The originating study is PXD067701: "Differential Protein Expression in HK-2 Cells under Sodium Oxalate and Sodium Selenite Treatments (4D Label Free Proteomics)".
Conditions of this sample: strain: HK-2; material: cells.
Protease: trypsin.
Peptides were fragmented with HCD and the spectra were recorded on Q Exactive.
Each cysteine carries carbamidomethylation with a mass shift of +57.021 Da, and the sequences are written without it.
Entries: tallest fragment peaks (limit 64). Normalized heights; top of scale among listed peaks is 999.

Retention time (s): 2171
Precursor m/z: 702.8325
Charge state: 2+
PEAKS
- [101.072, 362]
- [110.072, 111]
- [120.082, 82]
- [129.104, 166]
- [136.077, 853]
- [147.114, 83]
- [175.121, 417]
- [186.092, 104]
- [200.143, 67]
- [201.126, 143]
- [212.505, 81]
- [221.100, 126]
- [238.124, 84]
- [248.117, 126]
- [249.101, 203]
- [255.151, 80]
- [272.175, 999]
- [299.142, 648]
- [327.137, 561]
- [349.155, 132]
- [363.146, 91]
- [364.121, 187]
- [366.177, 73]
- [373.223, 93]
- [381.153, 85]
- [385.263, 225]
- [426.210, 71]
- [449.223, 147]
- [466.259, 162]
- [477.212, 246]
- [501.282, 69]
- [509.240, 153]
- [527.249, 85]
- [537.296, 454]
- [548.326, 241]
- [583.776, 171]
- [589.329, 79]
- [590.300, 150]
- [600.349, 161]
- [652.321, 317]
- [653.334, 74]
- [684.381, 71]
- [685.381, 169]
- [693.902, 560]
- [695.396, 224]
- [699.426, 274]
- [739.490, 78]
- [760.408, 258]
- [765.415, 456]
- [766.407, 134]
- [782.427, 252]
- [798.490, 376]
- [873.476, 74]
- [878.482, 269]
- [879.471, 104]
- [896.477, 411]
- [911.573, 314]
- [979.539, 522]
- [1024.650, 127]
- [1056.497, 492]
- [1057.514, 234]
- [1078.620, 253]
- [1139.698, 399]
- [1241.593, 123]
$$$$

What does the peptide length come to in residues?
Peptide length = 11 residues.

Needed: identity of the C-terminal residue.
Residue: arginine (R).

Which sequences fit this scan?
1. YGQCNSFYIPR - firm, 99%

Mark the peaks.
101.072 imm. Q, 120.082 imm. F, 136.077 imm. Y, 175.121 y1, 255.151 y2-17, 272.175 y2, 349.155 b3, 385.263 y3, 548.326 y4, 583.776 y9-18^2, 695.396 y5, 782.427 y6, 896.477 y7, 1056.497 y8, 1241.593 y10

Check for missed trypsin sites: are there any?
It has none.

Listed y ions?
y1, y2, y3, y4, y5, y6, y7, y8 and y10.